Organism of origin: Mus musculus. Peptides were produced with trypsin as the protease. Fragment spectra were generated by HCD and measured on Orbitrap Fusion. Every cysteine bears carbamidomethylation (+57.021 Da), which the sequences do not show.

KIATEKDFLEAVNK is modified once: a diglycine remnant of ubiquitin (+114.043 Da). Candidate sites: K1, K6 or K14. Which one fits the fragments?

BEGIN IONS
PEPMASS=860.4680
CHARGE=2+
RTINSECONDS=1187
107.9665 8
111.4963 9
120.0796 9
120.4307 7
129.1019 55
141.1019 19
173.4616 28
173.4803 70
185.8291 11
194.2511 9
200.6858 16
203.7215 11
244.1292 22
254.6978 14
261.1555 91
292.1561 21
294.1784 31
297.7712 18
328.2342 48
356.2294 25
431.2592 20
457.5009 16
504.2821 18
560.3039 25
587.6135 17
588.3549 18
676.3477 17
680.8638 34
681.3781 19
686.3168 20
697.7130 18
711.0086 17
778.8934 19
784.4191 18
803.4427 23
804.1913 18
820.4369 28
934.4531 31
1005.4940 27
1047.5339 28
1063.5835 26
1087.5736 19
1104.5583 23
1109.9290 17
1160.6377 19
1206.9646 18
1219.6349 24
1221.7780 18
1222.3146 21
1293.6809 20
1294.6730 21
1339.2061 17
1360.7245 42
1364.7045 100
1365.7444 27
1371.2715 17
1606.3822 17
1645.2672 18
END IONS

b2 at 356.2294, y9 at 1063.5835 and y12 at 1364.7045 can be matched with the modification on K1, but not with it on K6. Localization to K1 is in line with b11^2 at 680.8638, b11 at 1360.7245 and y12 at 1364.7045; localization to K14 is not. The modification sits at K1, so the peptide is K(gg)IATEKDFLEAVNK.

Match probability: 99%
Peak identities: 1364.7045 [y12]; 261.1555 [y2]; 129.1019 [y1-18]; 328.2342 [a2]; 1360.7245 [b11]; 680.8638 [b11^2]; 1047.5339 [b8]; 1063.5835 [y9]; 560.3039 [y5]; 356.2294 [b2]; 803.4427 [y7-17]; 244.1292 [y2-17]; 1294.6730 [y11 M+1]; 431.2592 [y4]; 1293.6809 [y11]; 778.8934 [b13-17^2]; 1160.6377 [b9]; 504.2821 [int. KDFL]; 120.0796 [imm(F)]